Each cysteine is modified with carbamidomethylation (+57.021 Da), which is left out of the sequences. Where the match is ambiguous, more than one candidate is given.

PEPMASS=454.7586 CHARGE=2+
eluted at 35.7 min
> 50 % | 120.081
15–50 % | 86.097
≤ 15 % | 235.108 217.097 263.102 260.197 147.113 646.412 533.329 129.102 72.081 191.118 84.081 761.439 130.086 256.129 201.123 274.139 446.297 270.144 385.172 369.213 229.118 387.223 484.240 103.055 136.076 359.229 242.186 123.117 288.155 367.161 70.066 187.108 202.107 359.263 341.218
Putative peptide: FDLSSVLK [99%]
Modifications: none; Molecular formula: C42H69N9O13; Theoretical neutral mass: 907.5015 Da; Bond coverage: 7 of 7; Measured neutral mass: 907.503 Da
Fragment ions:
72.081 → imm. V
84.081 → imm. K-NH3
86.097 → imm. L/I
120.081 → imm. F
129.102 → y1-H2O
130.086 → y1-NH3
147.113 → y1
187.108 → SV internal
201.123 → LS internal
229.118 → DL internal
235.108 → a2
242.186 → y2-H2O
256.129 → SSV-H2O internal
260.197 → y2
263.102 → b2
270.144 → LSS-H2O internal
274.139 → SSV internal
288.155 → LSS internal
359.263 → y3
387.223 → LSSV internal
446.297 → y4
533.329 → y5
646.412 → y6
761.439 → y7

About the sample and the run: The enzyme used for digestion was trypsin. Acquired on Q Exactive with HCD.